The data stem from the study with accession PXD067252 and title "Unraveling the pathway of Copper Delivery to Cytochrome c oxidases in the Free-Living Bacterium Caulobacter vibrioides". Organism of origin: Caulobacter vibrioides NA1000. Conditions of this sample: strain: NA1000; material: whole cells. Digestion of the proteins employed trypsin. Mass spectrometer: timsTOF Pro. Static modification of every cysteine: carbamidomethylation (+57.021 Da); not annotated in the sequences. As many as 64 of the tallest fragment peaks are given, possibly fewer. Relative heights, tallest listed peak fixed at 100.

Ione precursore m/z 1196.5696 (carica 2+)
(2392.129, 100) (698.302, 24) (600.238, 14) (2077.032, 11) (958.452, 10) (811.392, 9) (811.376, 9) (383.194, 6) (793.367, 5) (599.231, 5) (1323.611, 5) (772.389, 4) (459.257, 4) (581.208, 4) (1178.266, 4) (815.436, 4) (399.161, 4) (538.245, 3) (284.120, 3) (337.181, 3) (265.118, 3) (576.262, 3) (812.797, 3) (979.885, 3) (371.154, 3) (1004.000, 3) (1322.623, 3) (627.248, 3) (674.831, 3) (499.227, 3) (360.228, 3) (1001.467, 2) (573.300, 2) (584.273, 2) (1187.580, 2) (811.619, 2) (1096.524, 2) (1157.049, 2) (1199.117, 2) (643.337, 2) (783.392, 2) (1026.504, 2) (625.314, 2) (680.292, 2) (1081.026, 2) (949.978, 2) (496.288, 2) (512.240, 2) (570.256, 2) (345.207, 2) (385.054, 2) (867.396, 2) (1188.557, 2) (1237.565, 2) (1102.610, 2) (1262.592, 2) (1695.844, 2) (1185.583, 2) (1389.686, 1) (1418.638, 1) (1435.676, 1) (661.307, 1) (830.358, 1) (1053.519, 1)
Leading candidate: EADPDAVLFINDYNLENNPTK
Assignment confidence: confident, 99%
Mods: none | Calculated monoisotopic mass: 2391.1230 Da | Error: +0.7 ppm | From protein: Beta-xylanase (CCNA_03137, A0A0H3CBI1) | Protein positions: 188-208 | Protein's organism: Caulobacter vibrioides | Measured neutral mass: 2391.125 Da | Stretches of unproven order: E1-A2, P4-A6, D12-N14, L15-E16, N18-K21
What each peak is:
(2392.129, 100) [precursor] (698.302, 24) [b_7] (600.238, 14) [unknown] (2077.032, 11) [y_18] (958.452, 10) [b_9] (811.392, 9) [unknown] (811.376, 9) [b_8] (383.194, 6) [internal PDAV] (793.367, 5) [b_8-H2O] (599.231, 5) [b_6] (1323.611, 5) [unknown] (772.389, 4) [unknown] (459.257, 4) [y_4] (581.208, 4) [unknown] (1178.266, 4) [unknown] (815.436, 4) [y_7] (399.161, 4) [unknown] (538.245, 3) [unknown] (284.120, 3) [unknown] (337.181, 3) [unknown] (265.118, 3) [unknown] (576.262, 3) [unknown] (812.797, 3) [unknown] (979.885, 3) [unknown] (371.154, 3) [unknown] (1004.000, 3) [unknown] (1322.623, 3) [unknown] (627.248, 3) [unknown] (674.831, 3) [unknown] (499.227, 3) [unknown] (360.228, 3) [internal VLF] (1001.467, 2) [unknown] (573.300, 2) [y_5] (584.273, 2) [unknown] (1187.580, 2) [precursor-H2O²⁺] (811.619, 2) [unknown] (1096.524, 2) [y_19²⁺] (1157.049, 2) [unknown] (1199.117, 2) [unknown] (643.337, 2) [unknown] (783.392, 2) [a_8] (1026.504, 2) [unknown] (625.314, 2) [unknown] (680.292, 2) [b_7-H2O] (1081.026, 2) [unknown] (949.978, 2) [unknown] (496.288, 2) [unknown] (512.240, 2) [unknown] (570.256, 2) [unknown] (345.207, 2) [unknown] (385.054, 2) [unknown] (867.396, 2) [unknown] (1188.557, 2) [unknown] (1237.565, 2) [unknown] (1102.610, 2) [unknown] (1262.592, 2) [unknown] (1695.844, 2) [unknown] (1185.583, 2) [b_11] (1389.686, 1) [unknown] (1418.638, 1) [unknown] (1435.676, 1) [unknown] (661.307, 1) [y_11²⁺] (830.358, 1) [unknown] (1053.519, 1) [b_10-H2O]